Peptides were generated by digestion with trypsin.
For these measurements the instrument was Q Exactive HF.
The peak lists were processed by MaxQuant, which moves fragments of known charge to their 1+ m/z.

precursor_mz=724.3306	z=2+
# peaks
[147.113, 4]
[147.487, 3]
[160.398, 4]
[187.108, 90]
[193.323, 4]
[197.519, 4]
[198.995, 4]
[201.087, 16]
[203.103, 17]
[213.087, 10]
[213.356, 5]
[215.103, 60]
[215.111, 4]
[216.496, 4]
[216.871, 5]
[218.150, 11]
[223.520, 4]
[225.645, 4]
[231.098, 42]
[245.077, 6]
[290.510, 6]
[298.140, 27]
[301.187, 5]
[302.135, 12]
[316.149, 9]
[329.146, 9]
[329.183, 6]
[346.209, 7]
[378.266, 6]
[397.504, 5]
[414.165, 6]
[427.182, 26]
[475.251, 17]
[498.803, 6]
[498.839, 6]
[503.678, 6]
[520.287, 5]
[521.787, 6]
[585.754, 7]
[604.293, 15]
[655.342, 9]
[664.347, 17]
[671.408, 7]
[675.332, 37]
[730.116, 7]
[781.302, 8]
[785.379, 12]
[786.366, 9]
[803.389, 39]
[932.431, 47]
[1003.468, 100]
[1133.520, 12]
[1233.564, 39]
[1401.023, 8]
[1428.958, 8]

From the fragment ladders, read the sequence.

The precursor, m/z 724.3306 with charge state 2+, has neutral mass 1446.647 Da.

With water plus a proton (19.018) as the starting point, the y ladder from the C-terminus reads:
y1 147.113: +128.095 = K
y2 218.150: +71.037 = A
y3 346.209: +128.059 = Q
y4 475.251: +129.042 = E
y5 604.293: +129.042 = E
y6 675.332: +71.039 = A
y7 803.389: +128.057 = Q
y8 932.431: +129.042 = E
y9 1003.468: +71.037 = A
y11 1233.564: +230.096 = a gap, perhaps E + T, or M + V
Interval from the last y ion to the full peptide (MH+): 214.09 = a gap, perhaps D + V

For the b series, read from the N-terminus and start from a proton (1.007):
b2 215.103: +214.096 = a gap, perhaps D + V
b3 316.149: +101.046 = T

Joining the ladders at b 316.149 and y 1003.468: 129.04 = E

Reading, N- to C-terminus: [214.096 Da]TEAEQAEEQAK (unresolved stretches are given as masses).

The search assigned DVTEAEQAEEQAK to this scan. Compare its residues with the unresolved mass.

DV accounts for the 214.096 gap (calc. 214.095).
Its calculated mass is 1446.647 Da, and the precursor gives 1446.647.

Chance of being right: 0.99
Assignments: y1 +K = 147.113; y2 +A = 218.150; y3 +Q = 346.209; y4 +E = 475.251; y5 +E = 604.293; y6 +A = 675.332; y7 +Q = 803.389; y8 +E = 932.431; y9 +A = 1003.468; y11 +TE = 1233.564; b2 +DV = 215.103; b3 +T = 316.149; y3-NH3 = 329.183; y7-H2O = 785.379; y7-NH3 = 786.366; b3-H2O = 298.140; b4-H2O = 427.182; a2 = 187.108; int EA = 201.087; int TE-CO = 203.103; int TE-H2O = 213.087; int TE = 231.098; int TEA = 302.135; int AEQ = 329.146